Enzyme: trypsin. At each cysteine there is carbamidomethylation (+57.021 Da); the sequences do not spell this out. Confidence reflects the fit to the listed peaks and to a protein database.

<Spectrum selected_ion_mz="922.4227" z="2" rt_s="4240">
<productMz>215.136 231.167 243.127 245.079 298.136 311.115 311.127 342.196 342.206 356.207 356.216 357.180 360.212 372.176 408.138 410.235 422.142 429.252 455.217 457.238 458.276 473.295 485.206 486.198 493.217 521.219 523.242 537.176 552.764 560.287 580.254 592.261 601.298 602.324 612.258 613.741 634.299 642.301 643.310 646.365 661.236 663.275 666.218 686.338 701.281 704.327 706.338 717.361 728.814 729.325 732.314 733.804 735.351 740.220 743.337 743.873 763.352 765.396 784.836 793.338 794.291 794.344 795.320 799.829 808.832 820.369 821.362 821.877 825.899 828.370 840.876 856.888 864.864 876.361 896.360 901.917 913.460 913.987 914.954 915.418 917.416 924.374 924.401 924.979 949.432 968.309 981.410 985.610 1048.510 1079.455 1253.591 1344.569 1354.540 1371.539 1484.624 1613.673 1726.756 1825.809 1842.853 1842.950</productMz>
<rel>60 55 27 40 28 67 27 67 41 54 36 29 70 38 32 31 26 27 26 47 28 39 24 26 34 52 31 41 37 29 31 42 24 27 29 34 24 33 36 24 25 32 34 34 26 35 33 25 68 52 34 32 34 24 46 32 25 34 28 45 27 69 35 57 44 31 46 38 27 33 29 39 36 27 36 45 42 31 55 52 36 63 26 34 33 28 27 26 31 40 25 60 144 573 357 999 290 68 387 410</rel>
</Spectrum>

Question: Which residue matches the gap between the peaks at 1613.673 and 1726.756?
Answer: The difference is 113.083, which corresponds to leucine or isoleucine (L/I), residue mass 113.084.

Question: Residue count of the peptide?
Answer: Peptide length = 15 residues.

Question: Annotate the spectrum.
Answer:
- 231.167: y2 +LV
- 360.212: y3 +E
- 473.295: y4 +I
- 765.396: y6 +YE
- 422.142: b3 +NFC
- 537.176: b4 +D
- 666.218: b5 +E
- 1079.455: b9
- 1371.539: b11 +YE
- 1484.624: b12 +I
- 1613.673: b13 +E
- 1726.756: b14 +L
- 342.206: y3-H2O
- 856.888: y14-NH3++
- 1354.540: b11-NH3
- 733.804: b12-H2O++
- 356.216: int IEL
- 372.176: int EIE
- 408.138: int DYE
- 521.219: int LDYE

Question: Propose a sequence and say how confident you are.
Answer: NFCDEKGLDYEIELV, high, 99%

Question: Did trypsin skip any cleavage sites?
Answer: After K6; 1 in total.